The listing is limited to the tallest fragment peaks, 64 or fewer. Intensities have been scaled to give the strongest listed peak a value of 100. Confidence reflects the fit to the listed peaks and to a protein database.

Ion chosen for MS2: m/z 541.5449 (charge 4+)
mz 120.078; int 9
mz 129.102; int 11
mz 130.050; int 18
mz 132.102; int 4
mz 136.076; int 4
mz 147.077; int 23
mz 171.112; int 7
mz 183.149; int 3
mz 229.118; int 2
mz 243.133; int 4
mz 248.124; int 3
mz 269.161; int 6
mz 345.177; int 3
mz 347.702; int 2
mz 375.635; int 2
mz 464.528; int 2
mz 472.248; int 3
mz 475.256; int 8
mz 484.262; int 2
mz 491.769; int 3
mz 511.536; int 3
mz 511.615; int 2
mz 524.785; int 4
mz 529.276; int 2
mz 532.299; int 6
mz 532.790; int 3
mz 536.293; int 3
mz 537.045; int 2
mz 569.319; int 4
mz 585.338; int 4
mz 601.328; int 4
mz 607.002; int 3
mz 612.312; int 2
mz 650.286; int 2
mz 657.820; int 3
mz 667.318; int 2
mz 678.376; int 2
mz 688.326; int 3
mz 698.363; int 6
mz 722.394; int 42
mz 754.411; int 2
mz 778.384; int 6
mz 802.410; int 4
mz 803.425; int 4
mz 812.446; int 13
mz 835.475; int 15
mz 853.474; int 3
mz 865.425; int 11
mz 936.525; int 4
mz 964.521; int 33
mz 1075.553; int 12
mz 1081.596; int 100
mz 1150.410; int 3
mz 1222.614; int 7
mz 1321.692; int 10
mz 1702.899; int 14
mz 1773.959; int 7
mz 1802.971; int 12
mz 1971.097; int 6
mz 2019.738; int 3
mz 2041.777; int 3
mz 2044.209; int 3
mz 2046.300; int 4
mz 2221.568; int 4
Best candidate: YDRNTKSPLFVGKVVNPTQ
Estimated confidence: secure, 99%
Formula: C97H155N27O29 | Precursor mass error: +1.0 ppm | Share of listed intensity explained: 24% | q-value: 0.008 | Taxon: Bos taurus | Precursor neutral mass: 2162.150 Da | Order not fixed by the main ion series: Y1-T5, P8-L9, G12-N16
Assignments: 147.077 -> y1, 130.050 -> y1-NH3, 1075.553 -> b9, 865.425 -> b7, 1321.692 -> b11, 120.078 -> F immonium, 1222.614 -> b10, 778.384 -> b6, 136.076 -> Y immonium, 536.293 -> y10-NH3++, 345.177 -> y3, 248.124 -> y2, 607.002 -> b16+++, 529.276 -> b9-H2O++, 537.045 -> parent-H2O++++, 650.286 -> b5

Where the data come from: Sample species: Homo sapiens. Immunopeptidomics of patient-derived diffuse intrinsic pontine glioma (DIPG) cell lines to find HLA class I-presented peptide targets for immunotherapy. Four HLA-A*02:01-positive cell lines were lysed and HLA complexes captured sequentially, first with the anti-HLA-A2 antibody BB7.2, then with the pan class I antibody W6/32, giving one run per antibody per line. Digestion protocol: none (no protease).